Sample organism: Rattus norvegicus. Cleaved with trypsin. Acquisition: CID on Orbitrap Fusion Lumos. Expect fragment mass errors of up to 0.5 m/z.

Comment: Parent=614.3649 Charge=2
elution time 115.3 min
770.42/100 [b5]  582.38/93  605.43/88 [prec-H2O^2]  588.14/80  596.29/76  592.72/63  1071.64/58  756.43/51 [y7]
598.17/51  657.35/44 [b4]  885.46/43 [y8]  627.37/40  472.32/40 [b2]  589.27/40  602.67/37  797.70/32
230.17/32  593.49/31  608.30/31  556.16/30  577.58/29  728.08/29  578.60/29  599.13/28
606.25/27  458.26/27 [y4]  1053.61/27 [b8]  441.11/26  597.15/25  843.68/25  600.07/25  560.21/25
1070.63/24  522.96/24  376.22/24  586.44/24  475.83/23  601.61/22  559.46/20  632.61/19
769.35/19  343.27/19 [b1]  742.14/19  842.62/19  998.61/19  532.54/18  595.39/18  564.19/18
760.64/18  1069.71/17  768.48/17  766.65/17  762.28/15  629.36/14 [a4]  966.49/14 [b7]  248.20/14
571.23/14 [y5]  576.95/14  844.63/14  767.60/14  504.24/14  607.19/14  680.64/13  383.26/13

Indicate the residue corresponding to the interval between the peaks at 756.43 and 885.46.
A residue mass of 129.04, that of glutamate (E), matches the observed gap of 129.03.

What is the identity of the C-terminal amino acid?
Arginine, R.

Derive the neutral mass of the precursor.
By the relation M = (m/z − 1.00728) × 2, M is 1226.715 Da.

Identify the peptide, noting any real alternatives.
[TMT6plex]-LEGQIPVSR [0.98]

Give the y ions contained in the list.
y4, y5, y7 and y8.

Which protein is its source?
RT1 class II, locus DMa (RT1-DMa, M0RCN9), residues 162 to 170; it is shared, with other genes numbering 2.

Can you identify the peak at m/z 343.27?
m/z 343.27 is due to b1, that is, the first residue (L), charge 1+.

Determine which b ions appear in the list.
b1, b2, b4, b5, b7 and b8.